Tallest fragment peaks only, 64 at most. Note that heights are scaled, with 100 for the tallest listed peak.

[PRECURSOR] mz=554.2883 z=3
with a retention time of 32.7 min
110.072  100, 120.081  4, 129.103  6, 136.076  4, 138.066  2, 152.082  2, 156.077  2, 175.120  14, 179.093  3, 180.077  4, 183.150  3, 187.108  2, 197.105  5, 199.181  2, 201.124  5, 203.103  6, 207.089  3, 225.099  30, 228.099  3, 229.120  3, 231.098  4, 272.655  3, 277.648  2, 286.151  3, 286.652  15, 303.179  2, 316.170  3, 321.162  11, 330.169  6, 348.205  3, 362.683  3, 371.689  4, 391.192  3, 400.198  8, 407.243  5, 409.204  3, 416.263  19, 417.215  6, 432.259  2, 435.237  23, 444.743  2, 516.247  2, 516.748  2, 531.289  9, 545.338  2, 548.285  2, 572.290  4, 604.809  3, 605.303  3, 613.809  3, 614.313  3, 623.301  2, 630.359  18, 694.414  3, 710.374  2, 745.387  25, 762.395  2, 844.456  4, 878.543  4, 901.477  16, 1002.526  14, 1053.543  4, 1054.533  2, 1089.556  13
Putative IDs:
1. HSPLHSTGVDVDLQR	0.99
Modified residues: none
Formula: C70H113N23O24
Mass error: +6.1 ppm
Matched intensity: 82%
Source protein: Triacylglycerol hydrolase DDHD2 (DDHD2, O94830)
Protein's organism: Homo sapiens
Precursor neutral mass: 1659.843 Da
Cleavage: one end was not made by the enzyme
Matched peaks: 175.120 [y1], 303.179 [y2], 416.263 [y3], 531.289 [y4], 630.359 [y5], 745.387 [y6], 844.456 [y7], 901.477 [y8], 1002.526 [y9], 1089.556 [y10], 613.809 [y11 2+], 762.395 [y14 2+], 225.099 [b2], 435.237 [b4], 572.290 [b5], 286.652 [b5 2+], 330.169 [b6 2+], 409.204 [b8 2+], 516.247 [b10 2+], 623.301 [b12 2+], 286.151 [y2-NH3], 604.809 [y11-H2O 2+], 605.303 [y11-NH3 2+], 710.374 [y13-NH3 2+], 207.089 [b2-H2O], 277.648 [b5-H2O 2+], 321.162 [b6-H2O 2+], 371.689 [b7-H2O 2+], 400.198 [b8-H2O 2+], 197.105 [a2], 407.243 [a4], 548.285 [prec-H2O 3+], 201.124 [internal DL-CO], 229.120 [internal DL], 348.205 [internal PLH], 110.072 [Imm-H], 516.748 [b10 2+ isotope], 614.313 [y11 2+ isotope]

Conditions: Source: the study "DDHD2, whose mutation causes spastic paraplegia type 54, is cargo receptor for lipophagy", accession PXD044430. Species sampled: Homo sapiens. Sample conditions: strain: 293T; material: cell lysate; genotype: FLAG-DDHD2 overexpression; treatment: oleic acid; extract: anti-FLAG immunoprecipitation. The peptides result from digestion with trypsin. Instrument: Orbitrap Fusion Lumos; fragmentation: HCD.